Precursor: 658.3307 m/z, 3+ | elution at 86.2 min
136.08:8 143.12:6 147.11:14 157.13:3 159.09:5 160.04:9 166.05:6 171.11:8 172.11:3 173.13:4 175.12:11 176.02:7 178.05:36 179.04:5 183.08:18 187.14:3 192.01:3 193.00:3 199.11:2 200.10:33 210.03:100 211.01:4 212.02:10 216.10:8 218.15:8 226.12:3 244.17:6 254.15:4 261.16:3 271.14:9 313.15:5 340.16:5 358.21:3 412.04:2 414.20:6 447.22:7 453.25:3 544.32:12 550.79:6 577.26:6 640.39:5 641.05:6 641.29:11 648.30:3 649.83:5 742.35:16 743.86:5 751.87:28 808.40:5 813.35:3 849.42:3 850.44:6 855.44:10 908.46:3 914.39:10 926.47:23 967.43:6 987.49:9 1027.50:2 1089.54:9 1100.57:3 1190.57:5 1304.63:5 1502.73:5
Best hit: unidentified

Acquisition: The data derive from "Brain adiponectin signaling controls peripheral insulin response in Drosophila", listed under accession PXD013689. Sample: Drosophila melanogaster. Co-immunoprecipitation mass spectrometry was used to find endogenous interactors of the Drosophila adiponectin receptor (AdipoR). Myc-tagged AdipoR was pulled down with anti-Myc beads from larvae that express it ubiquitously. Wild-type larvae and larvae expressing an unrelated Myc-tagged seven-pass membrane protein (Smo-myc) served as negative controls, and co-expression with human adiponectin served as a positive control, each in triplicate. Anti-Myc µMACS immunoprecipitation from whole larval lysate, SDS elution, trypsin digestion, nanoLC-MS/MS on EASY-nLC 1000 with Q Exactive Plus; Mascot/Proline identification, spectral-count quantification with an edgeR negative-binomial test. Recorded for this sample: material: whole larvae lysate; extract: anti-Myc immunoprecipitation. Protease: trypsin.